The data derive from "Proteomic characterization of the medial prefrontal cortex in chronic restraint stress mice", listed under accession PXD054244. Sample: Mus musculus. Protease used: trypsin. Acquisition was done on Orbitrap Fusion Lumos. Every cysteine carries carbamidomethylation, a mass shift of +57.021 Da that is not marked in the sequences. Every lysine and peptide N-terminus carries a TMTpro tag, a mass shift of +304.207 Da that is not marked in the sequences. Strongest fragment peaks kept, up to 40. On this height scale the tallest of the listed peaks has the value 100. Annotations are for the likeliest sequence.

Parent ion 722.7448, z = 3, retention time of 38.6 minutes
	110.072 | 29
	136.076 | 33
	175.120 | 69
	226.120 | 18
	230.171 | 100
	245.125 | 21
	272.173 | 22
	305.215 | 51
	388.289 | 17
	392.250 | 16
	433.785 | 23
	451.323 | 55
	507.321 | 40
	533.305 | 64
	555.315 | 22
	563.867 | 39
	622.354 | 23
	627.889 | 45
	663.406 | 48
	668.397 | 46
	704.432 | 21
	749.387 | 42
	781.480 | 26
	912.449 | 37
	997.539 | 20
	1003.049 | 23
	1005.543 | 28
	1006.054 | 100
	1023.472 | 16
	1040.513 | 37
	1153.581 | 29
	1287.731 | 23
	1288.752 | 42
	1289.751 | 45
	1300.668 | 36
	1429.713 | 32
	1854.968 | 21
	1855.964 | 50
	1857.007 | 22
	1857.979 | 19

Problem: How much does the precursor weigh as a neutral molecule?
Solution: M = (m/z − 1.00728) × 3 = 2165.213 Da.

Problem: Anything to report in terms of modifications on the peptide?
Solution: Negative.

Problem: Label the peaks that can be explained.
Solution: 136.076: imm(Y) | 175.120: y1 | 245.125: y2-NH3 | 305.215: whole tag | 433.785: b2++ | 507.321: b3++ | 533.305: y5 | 563.867: b4++ | 627.889: b5++ | 749.387: y7 | 912.449: y8 | 1023.472: y9-NH3 | 1040.513: y9 | 1153.581: y10 | 1300.668: y11 | 1429.713: y12

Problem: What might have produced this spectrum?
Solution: KEFLQYSEGTLSR (0.99)

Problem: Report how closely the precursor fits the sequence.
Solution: The m/z should be 722.7399 in theory, so the error is +6.8 ppm.

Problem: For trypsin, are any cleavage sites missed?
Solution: 1, C-terminal to K1.

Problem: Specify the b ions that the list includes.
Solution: b2, b3, b4 and b5.